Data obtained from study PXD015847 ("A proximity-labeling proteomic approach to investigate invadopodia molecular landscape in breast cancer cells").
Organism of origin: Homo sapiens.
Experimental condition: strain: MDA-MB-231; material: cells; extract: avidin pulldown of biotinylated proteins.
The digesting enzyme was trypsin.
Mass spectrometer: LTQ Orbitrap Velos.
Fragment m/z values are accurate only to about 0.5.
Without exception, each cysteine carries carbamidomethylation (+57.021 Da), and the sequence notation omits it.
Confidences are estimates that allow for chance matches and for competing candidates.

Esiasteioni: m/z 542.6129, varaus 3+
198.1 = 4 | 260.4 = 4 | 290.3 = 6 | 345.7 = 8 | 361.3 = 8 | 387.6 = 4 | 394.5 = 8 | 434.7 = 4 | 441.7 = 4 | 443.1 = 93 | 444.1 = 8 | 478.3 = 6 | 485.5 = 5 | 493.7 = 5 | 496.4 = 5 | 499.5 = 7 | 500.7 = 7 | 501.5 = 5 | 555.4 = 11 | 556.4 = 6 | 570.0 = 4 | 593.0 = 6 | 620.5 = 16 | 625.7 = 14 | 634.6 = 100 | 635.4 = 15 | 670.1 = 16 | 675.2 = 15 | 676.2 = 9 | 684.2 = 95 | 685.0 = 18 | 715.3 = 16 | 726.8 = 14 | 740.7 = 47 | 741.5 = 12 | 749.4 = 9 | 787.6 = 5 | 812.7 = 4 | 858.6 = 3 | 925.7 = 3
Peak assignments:
* 260.4 = y2
* 500.7 = y8 2+
* 715.3 = y12 2+
* 749.4 = y13 2+
* 198.1 = b2
* 555.4 = b5
* 570.0 = b10 2+
* 634.6 = b11 2+
* 684.2 = b12 2+
* 740.7 = b13 2+
* 625.7 = b11-H2O 2+ or b11-NH3 2+
* 675.2 = b12-H2O 2+ or b12-NH3 2+
* 556.4 = b5 isotope
Proposed sequence: QS[-18.0106]NNEANLREEVLK
How sure: toss-up
Also possible: QSNNEANLRE[-18.0106]EVLK, long shot; QSNNEANLREE[-18.0106]VLK, long shot; QSNNE[-18.0106]ANLREEVLK, long shot
The peaks do not settle the modification site.
Species: Homo sapiens